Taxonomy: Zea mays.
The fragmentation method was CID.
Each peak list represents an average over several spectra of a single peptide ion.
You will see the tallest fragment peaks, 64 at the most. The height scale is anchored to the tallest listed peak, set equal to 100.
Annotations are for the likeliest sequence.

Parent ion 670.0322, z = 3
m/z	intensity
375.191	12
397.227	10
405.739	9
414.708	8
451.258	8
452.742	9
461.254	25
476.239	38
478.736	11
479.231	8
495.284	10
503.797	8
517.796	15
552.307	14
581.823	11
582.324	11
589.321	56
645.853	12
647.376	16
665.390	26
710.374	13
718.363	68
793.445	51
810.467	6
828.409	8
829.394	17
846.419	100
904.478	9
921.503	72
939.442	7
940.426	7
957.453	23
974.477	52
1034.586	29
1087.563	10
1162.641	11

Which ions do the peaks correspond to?
375.191 [y3]; 476.239 [y4]; 589.321 [y5]; 718.363 [y6]; 846.419 [y7]; 974.477 [y8]; 1087.563 [y9]; 904.478 [y15++]; 451.258 [b4]; 552.307 [b5]; 665.390 [b6]; 793.445 [b7]; 397.227 [b7++]; 921.503 [b8]; 461.254 [b8++]; 1034.586 [b9]; 517.796 [b9++]; 1162.641 [b10]; 581.823 [b10++]; 645.853 [b11++]; 710.374 [b12++]; 828.409 [y7-H2O]; 829.394 [y7-NH3]; 414.708 [y7-H2O++]; 957.453 [y8-NH3]; 478.736 [y8-H2O++]; 479.231 [y8-NH3++]; 647.376 [b6-H2O]; 452.742 [b8-NH3++]; 582.324 [b10++ 13C]

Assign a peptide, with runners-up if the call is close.
SLLHTIQQLQQELTEAR
Posterior probability: 0.99
Next best: n/a

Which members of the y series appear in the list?
y3, y4, y5, y6, y7, y8, y9 and y15.

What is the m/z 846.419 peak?
It is y7 at m/z 846.419: the last 7 residues (QELTEAR), charge 1+.

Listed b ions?
b4, b5, b6, b7, b8, b9, b10, b11 and b12.